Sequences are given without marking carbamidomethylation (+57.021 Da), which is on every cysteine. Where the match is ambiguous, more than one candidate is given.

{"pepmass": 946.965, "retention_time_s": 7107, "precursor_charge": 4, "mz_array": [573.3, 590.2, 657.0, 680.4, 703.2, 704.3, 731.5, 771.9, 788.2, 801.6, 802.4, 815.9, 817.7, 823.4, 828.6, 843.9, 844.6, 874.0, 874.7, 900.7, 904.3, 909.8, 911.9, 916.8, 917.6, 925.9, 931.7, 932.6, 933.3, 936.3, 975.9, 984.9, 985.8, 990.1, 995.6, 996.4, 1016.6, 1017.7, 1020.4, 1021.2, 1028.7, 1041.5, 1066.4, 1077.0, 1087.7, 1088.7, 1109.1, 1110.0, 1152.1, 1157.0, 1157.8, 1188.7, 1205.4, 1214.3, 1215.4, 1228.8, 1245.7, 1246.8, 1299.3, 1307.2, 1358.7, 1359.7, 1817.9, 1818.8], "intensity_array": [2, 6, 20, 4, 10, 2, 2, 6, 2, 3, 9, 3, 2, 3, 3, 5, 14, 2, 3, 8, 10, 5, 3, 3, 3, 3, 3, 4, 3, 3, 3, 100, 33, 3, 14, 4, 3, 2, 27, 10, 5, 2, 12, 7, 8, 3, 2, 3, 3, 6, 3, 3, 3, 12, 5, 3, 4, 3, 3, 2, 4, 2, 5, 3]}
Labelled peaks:
984.9,y19^2
657.0,y19^3
1020.4,y20^2
1214.3,y23^2
1299.3,y25^2
995.6,y28^3
1066.4,y30^3
590.2,b4
703.2,b5
802.4,b6
1087.7,b8
1188.7,b9
1245.7,b10
1358.7,b11
874.0,b14^2
1817.9,b15
573.3,b4-17
704.3,b5 isotope
1088.7,b8 isotope
1246.8,b10 isotope
1359.7,b11 isotope
1818.8,b15 isotope
Proposed peptide: (carb)-ECQELVERTGIDCLAPALGSVHGPYKGEPNLGFK (90%)
Theoretical neutral mass: 3783.8349 Da
Backbone bonds with an ion: 9 of 33
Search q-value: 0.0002
From protein: Probable fructose-bisphosphate aldolase (fbaA, P13243)
Residues: 160-193
Species: Bacillus subtilis
Measured neutral mass: 3783.831 Da

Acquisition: Species of origin: Bacillus subtilis subsp. subtilis str. 168. Proteins were proteolysed with trypsin. Frag. method: CID. Fragment m/z values are accurate only to about 0.5.